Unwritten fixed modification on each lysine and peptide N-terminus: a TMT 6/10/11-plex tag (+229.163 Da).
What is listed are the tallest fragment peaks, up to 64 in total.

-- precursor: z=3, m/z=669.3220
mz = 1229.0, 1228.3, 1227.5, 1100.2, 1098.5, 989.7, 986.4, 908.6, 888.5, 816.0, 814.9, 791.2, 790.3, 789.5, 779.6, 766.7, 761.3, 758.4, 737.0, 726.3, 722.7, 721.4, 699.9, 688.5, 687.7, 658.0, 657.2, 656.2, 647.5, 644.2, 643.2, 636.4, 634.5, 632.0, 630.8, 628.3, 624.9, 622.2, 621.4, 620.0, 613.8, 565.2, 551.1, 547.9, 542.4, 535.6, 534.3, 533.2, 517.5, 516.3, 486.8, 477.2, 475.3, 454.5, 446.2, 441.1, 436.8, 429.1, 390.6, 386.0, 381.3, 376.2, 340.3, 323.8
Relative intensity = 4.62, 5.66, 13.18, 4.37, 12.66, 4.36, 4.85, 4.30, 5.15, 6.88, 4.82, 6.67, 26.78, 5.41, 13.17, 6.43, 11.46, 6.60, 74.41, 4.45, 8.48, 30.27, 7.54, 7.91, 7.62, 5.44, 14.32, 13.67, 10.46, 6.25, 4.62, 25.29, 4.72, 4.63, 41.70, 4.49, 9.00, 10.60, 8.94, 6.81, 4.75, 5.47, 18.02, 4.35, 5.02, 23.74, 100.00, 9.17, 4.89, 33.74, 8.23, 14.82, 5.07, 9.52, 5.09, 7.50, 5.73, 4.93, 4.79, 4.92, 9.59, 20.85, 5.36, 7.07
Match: S[Phospho]PNLS[Phospho]PIENMGTK (confidence 99%)
Molecular formula: C74[13C]8H140N18[15N]2O31P2S | Theoretical neutral mass: 2004.9398 Da | Error: +2.2 ppm | Share of listed intensity explained: 50% | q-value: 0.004 | Protein's organism: Drosophila melanogaster
Peak labels: y1+ 376.2 | y6++ 454.5 | y2+ or b2-NH3+ 477.2 | y3-H2O+ 516.3 | y3+ 534.3 | b9-H3PO4++ 622.2 | y10++ 699.9 | b4+ 721.4 | b10++ 737.0 | y5+ 779.6 | b5-H3PO4+ 790.3 | b5-H3PO4+ isotope 791.2 | b12++ 816.0 | y6+ 908.6 | b7+ 1098.5 | b8+ 1227.5 | b8+ isotope 1228.3

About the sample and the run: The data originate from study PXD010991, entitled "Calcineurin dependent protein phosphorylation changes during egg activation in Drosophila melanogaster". The origin of the sample is Drosophila melanogaster. The sample: material: mature oocytes and activated unfertilized eggs (mixed in TMT set); extract: global proteome (high-pH reversed-phase fractions combined); mixed conditions: control and calcineurin-perturbed germline, oocyte and activated egg. enzyme=trypsin. MS used: Orbitrap Fusion. Fragments were measured at unit resolution, so match them within 0.5 m/z.